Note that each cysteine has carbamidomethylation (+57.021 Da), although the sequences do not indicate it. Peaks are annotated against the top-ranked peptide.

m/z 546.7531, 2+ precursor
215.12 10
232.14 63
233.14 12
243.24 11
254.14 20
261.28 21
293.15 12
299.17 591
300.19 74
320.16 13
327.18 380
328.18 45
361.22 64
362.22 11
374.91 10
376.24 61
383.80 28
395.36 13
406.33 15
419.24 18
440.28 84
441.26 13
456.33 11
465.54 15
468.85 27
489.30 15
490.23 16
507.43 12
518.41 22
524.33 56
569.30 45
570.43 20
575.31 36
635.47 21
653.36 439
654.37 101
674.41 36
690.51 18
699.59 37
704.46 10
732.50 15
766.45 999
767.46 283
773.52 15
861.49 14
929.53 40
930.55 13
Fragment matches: 232.14 -> y2; 299.17 -> a2; 327.18 -> b2; 361.22 -> y3; 362.22 -> y3 M+1; 383.80 -> y6++; 440.28 -> b3; 441.26 -> b3 M+1; 524.33 -> y4; 569.30 -> b4; 570.43 -> b4 M+1; 635.47 -> y5-H2O; 653.36 -> y5; 654.37 -> y5 M+1; 766.45 -> y6; 767.46 -> y6 M+1; 929.53 -> y7; 930.55 -> y7 M+1
Hits:
- YYLEYEGR - 99%
Formula: C51H69N11O16
Matched intensity: 84%
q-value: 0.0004
Protein match: Thioredoxin reductase (trxB, Q601C1)
Location: 123-130
Neutral mass: 1091.492 Da
Order not shown by the fragments: G7-R8

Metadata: Species listed for the study: Mesomycoplasma hyopneumoniae 232 and Mycoplasma feriruminatoris. Washed cell pellets lysed in urea or SDS (FASP) buffer, reduced, alkylated, digested with Lys-C then trypsin, C18 desalted; nanoLC C18 120 min gradient on LTQ-Orbitrap Velos Pro, positive DDA top-20 CID. The sample: strain: 232; material: cells; medium: Hayflick medium without glucose with 0.5% sodium pyruvate; time: 48 h growth. Enzyme: trypsin. The mass spectrometer used was LTQ Orbitrap Velos, with CID as the fragmentation method. Fragment tolerance: 0.5 m/z.